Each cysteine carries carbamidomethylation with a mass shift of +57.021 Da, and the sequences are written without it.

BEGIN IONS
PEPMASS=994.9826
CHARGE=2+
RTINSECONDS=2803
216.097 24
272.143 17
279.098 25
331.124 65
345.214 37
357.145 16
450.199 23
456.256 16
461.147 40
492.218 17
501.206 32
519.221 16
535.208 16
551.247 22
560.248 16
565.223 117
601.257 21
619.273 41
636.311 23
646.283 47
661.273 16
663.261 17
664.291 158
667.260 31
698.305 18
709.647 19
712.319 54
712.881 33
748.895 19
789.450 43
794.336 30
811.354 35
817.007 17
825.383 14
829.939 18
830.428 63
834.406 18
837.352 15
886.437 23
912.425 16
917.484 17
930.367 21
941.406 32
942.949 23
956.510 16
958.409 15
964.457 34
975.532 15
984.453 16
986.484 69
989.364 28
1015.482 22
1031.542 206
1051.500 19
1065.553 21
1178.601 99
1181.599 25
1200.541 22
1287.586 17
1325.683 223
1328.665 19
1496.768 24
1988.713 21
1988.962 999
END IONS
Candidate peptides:
#1 NTDYAVFFGGQSTQKPTK (99%)
Modifications: none
Calculated mass: 1987.9640 Da
Matched intensity: 70%
Bond coverage: 9 of 17
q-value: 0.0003
Observed mass: 1987.951 Da
Marked peaks: 345.214 [y3] | 789.450 [y7] | 1031.542 [y10] | 1178.601 [y11] | 1325.683 [y12] | 712.881 [y13++] | 829.939 [y15++] | 216.097 [b2] | 331.124 [b3] | 565.223 [b5] | 664.291 [b6] | 811.354 [b7] | 1200.541 [b11] | 1287.586 [b12] | 956.510 [y9-H2O] | 646.283 [b6-H2O] | 794.336 [b7-NH3] | 941.406 [b8-NH3] | 986.484 [p-NH3++] | 1988.962 [p]

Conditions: Peptides were generated by digestion with trypsin. Tandem mass spectra were obtained on timsTOF Pro.